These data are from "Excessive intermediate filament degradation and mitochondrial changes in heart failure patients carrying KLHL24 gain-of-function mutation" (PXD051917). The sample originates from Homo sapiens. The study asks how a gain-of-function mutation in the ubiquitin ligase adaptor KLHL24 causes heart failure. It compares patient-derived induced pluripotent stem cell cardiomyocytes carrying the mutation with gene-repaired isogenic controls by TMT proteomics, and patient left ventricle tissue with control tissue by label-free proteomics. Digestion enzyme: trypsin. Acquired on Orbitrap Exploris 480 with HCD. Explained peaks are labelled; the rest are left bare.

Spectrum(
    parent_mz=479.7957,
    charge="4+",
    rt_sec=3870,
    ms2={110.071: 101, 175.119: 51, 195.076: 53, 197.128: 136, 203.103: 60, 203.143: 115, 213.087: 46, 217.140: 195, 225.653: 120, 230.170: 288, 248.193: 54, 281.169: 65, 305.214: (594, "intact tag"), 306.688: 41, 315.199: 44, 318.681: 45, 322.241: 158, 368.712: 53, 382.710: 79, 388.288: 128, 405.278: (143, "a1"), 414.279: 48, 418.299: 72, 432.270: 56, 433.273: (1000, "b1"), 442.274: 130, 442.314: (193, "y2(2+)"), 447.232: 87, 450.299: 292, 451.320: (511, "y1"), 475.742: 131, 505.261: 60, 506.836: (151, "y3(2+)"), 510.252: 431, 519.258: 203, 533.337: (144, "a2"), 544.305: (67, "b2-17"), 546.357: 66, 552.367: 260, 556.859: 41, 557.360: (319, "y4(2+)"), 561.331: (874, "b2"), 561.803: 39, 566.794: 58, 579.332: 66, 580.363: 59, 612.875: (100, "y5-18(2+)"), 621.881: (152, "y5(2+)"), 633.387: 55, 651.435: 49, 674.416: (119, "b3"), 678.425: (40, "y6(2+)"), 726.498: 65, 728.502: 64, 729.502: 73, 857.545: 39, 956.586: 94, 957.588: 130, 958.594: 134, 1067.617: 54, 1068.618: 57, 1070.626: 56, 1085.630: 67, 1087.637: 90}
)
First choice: (+304.21)-QQLETEK(+304.21)K(+304.21) (prob. 0.99)
Formula: C66[13C]21H149N15[15N]6O25
Cleavages seen: 7 of 7
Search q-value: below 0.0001
Protein match: Ezrin (EZR, P15311)
Residues: 321-328
Organism: Homo sapiens
Observed mass: 1915.154 Da